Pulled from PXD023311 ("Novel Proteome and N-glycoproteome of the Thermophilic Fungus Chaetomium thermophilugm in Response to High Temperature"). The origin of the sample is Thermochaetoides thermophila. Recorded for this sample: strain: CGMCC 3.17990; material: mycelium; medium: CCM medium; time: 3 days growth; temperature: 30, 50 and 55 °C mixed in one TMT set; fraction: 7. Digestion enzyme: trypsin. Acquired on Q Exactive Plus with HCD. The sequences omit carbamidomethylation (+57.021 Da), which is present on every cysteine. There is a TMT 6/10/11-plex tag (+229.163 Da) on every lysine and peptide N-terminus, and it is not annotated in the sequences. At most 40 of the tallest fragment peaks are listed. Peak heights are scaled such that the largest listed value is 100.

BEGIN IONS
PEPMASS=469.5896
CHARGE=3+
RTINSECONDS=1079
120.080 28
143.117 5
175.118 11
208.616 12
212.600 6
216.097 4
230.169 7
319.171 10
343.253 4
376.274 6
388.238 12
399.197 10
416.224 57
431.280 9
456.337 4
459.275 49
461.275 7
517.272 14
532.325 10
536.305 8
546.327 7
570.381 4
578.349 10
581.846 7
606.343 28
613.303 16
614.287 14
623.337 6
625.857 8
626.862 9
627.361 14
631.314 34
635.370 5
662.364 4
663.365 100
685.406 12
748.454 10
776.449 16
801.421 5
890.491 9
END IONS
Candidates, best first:
1) GTAFGLNTPGSR, 0.99
PTMs: only the fixed ones
Error: -3.3 ppm
Intensity explained: 79%
Protein: coproporphyrinogen oxidase (CTHT_0005000, G0RY10)
Taxon: Chaetomium thermophilum
Precursor neutral mass: 1405.747 Da
Ions assigned: y1 at 175.118; y3 at 319.171; y4 at 416.224; y4(2+) at 208.616; y5 at 517.272; y6 at 631.314; y8 at 801.421; b2 at 388.238; b3 at 459.275; b4 at 606.343; b5 at 663.365; b6 at 776.449; b7 at 890.491; y4-NH3 at 399.197; y6-H2O at 613.303; y6-NH3 at 614.287; a3 at 431.280; a4 at 578.349; a5 at 635.370; a6 at 748.454; NT internal at 216.097; immonium F at 120.080; tag ion at 230.169